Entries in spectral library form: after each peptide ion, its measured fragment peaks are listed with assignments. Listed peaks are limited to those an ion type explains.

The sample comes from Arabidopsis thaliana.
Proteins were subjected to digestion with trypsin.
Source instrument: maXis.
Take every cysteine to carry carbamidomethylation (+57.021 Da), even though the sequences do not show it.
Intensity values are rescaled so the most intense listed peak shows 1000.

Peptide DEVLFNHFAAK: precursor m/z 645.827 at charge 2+
pico 245.08 intens. 473 b2; pico 344.15 intens. 466 b3;
pico 573.31 intens. 700 y5; pico 670.32 intens. 368 y6-NH3;
pico 687.36 intens. 674 y6; pico 834.43 intens. 1000 y7;
pico 947.51 intens. 609 y8; pico 1073.49 intens. 276 b9
P(correct): 0.99

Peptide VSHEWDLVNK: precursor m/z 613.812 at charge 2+
pico 261.16 intens. 710 y2; pico 425.21 intens. 407 a4;
pico 435.19 intens. 469 b4-H2O; pico 453.21 intens. 929 b4;
pico 520.76 intens. 500 y8++; pico 726.32 intens. 446 a6;
pico 754.32 intens. 904 b6; pico 774.41 intens. 802 y6;
pico 867.40 intens. 1000 b7; pico 903.46 intens. 825 y7
P(correct): 0.99

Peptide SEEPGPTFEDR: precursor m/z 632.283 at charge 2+
pico 217.08 intens. 153 b2; pico 290.14 intens. 109 y2;
pico 382.68 intens. 218 y6++; pico 411.19 intens. 121 y7++;
pico 419.19 intens. 163 y3; pico 459.72 intens. 222 y8++;
pico 566.27 intens. 255 y4; pico 667.31 intens. 161 y5;
pico 764.36 intens. 246 y6; pico 821.38 intens. 538 y7;
pico 918.43 intens. 1000 y8
P(correct): 0.90